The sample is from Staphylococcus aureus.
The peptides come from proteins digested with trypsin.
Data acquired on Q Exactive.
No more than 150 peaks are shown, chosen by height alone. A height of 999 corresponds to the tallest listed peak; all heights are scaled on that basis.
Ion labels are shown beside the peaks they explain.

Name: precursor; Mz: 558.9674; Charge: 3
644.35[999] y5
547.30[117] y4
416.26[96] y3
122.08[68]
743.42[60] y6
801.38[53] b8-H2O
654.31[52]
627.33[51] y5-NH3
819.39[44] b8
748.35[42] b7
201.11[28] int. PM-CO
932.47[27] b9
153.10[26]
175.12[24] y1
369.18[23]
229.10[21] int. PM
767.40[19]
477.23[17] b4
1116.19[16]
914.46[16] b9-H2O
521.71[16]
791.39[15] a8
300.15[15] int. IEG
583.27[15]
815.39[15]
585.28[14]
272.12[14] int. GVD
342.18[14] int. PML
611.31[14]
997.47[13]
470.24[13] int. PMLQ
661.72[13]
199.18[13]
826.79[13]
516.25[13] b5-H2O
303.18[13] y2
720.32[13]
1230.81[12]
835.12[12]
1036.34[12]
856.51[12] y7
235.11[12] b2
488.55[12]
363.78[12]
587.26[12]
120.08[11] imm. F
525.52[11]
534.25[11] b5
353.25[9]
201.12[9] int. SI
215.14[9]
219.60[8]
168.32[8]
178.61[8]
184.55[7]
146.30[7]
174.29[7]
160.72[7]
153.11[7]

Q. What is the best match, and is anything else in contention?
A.
1) FSIEGVDALVPMLQR (prob. 0.99)

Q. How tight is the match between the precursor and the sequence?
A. Calc. m/z 558.9676, error -0.4 ppm.

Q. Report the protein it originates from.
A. 2-oxoglutarate dehydrogenase E1 component (odhA, P0C601), residues 209 to 223 (not unique: other genes encoding it, 3).

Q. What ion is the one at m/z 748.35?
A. The peak at m/z 748.35 is the ion b7, which here means the first 7 residues (FSIEGVD), charge 1+.

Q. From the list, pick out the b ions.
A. b2, b4, b5, b7, b8 and b9.